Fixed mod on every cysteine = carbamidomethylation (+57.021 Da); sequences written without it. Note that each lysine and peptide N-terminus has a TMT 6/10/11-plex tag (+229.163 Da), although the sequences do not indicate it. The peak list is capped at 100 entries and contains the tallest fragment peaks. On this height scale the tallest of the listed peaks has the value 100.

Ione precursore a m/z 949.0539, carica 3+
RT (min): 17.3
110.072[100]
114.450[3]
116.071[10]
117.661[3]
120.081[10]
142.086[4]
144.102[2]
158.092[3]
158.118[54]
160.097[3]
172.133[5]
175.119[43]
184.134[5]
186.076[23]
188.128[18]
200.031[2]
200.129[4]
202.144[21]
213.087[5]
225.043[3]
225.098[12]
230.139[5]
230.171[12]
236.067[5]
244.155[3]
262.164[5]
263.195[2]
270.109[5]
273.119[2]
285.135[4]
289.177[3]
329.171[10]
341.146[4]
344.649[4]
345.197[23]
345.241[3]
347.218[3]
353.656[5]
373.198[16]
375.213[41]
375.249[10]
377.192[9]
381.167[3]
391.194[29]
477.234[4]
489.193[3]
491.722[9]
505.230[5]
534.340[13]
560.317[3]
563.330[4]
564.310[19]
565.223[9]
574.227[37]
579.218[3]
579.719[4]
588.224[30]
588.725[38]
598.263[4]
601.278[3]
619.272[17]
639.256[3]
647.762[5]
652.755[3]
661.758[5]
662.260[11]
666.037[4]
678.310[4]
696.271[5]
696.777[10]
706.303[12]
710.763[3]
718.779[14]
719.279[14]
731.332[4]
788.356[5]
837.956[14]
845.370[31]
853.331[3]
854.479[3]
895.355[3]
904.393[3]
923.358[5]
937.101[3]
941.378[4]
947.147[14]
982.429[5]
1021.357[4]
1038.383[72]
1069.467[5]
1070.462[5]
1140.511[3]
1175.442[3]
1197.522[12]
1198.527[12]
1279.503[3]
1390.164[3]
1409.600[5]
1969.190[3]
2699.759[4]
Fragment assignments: {"y1 +R": 175.119, "y3 +TD": 391.194, "y6 +PQD": 731.332, "y7 +G": 788.356, "y8 +G": 845.370, "y9 +H": 982.429, "y9^2": 491.722, "y10 +S": 1069.467, "y11 +A": 1140.511, "y12 +G": 1197.522, "y14 +PD": 1409.600, "y17^2 +HFN": 904.393, "b1 +D": 345.197, "b2 +C": 505.230, "b3 +N": 619.272, "b4 +S": 706.303, "b6 +CG": 923.358, "b7 +D": 1038.383, "b8 +H": 1175.442, "b8^2": 588.224, "b9^2 +F": 661.758, "b10^2 +N": 718.779, "b13^2 +PDG": 853.331, "y1-NH3": 158.092, "y2-NH3": 273.119, "y4-NH3": 489.193, "b7-NH3": 1021.357, "b8-H2O^2": 579.218, "b9-H2O^2": 652.755, "a2": 477.234, "a4": 678.310, "a6": 895.355, "internal PD": 213.087, "internal SH": 225.098, "internal PDG": 270.109, "internal HF": 285.135, "internal PQD": 341.146, "imm(H)": 110.072, "imm(F)": 120.081, "intact tag": 230.171, "b8-H2O^2 M+1": 579.719, "b8^2 M+1": 588.725, "b10^2 M+1": 719.279, "y10 M+1": 1070.462, "y12 M+1": 1198.527}
Hits: {"DCNSCGDHFNPDGASHGGPQDTDR": "secure, 99%"}
Chemical formula: C109[13C]4H166N37[15N]O45S2
Calculated mass: 2844.1415 Da
Cleavages seen: 18 of 23
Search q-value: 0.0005
Source protein: Copper chaperone for superoxide dismutase (Ccs, Q9WU84)
Protein's organism: Mus musculus
Observed mass: 2844.140 Da
Residues the ladder does not order: C5-G6, P11-D12, P19-D21, T22-D23

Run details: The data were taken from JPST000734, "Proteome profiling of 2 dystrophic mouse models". The sample under study is from Mus musculus. Sample conditions: strain: C57BL/6 background; material: tibialis anterior muscle; health: mixed: healthy and Duchenne muscular dystrophy models; time: 80 weeks of age; multiplexed genotypes: wild type, mdx, mdx52 (3 mice each); fraction: IEF fraction 24. The protease used was trypsin. Measured on Q Exactive (HCD).